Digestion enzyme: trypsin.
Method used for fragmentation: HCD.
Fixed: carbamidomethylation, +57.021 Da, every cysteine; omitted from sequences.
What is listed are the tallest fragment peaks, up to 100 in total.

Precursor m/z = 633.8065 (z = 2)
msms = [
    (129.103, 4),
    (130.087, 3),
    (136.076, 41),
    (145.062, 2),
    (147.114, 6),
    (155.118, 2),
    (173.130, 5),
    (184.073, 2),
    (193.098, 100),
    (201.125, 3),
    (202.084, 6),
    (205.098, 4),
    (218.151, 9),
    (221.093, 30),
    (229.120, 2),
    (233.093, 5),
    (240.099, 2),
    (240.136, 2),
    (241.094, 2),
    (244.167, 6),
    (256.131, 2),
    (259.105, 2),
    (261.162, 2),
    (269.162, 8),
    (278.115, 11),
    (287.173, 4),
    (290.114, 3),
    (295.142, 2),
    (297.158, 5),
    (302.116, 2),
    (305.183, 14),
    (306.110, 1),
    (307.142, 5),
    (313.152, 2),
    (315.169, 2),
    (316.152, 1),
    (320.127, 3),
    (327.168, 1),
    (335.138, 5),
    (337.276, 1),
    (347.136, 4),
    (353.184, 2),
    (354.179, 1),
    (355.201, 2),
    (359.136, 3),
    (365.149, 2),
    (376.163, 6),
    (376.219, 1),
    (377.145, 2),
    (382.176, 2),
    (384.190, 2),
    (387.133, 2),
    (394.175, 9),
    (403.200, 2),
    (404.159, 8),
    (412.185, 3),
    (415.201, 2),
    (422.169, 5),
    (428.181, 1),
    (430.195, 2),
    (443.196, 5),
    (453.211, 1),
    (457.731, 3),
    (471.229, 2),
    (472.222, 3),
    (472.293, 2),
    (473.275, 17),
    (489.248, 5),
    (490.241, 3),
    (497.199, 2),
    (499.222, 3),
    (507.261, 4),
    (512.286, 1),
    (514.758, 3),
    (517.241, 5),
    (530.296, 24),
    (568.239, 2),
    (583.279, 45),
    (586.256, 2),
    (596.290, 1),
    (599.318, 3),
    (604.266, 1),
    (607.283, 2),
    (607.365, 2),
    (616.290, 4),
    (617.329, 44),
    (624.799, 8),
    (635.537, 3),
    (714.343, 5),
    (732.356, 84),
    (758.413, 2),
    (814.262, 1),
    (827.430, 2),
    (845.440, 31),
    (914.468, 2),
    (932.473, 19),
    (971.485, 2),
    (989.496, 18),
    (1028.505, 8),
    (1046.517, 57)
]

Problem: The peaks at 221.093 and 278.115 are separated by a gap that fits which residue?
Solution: The spacing comes out at 57.022. That corresponds to glycine (G), residue mass 57.021.

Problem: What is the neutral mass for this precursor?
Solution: 1265.598 Da, the result of (m/z minus 1.00728) times 2.

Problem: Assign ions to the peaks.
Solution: 147.11 is y1 +K, 218.15 is y2 +A, 305.18 is y3 +S, 376.22 is y4 +A, 473.28 is y5 +P, 530.30 is y6 +G, 617.33 is y7 +S, 732.36 is y8 +D, 845.44 is y9 +I, 932.47 is y10 +S, 989.50 is y11 +G, 1046.52 is y12 +G, 221.09 is b2 +GY, 278.12 is b3 +G, 335.14 is b4 +G, 422.17 is b5 +S, 129.10 is y1-H2O, 130.09 is y1-NH3, 201.13 is y2-NH3, 287.17 is y3-H2O, 512.29 is y6-H2O, 599.32 is y7-H2O, 714.34 is y8-H2O, 827.43 is y9-H2O, 914.47 is y10-H2O, 457.73 is y10-H2O²⁺, 971.49 is y11-H2O, 1028.51 is y12-H2O, 514.76 is y12-H2O²⁺, 596.29 is y13-H2O²⁺, 404.16 is b5-H2O, 517.24 is b6-H2O, 193.10 is a2, 307.14 is a4, 394.18 is a5, 624.80 is parent-H2O²⁺, 145.06 is GS internal, 184.07 is GGS-H2O internal, 202.08 is GGS internal, 229.12 is ID internal, 256.13 is PAS internal, 313.15 is SGPA internal, 315.17 is GGSI internal, 316.15 is SID internal, 327.17 is PASA internal, 365.15 is YGGS internal, 136.08 is imm Y

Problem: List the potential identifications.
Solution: GYGGSIDSGPASAK
Confidence: near certain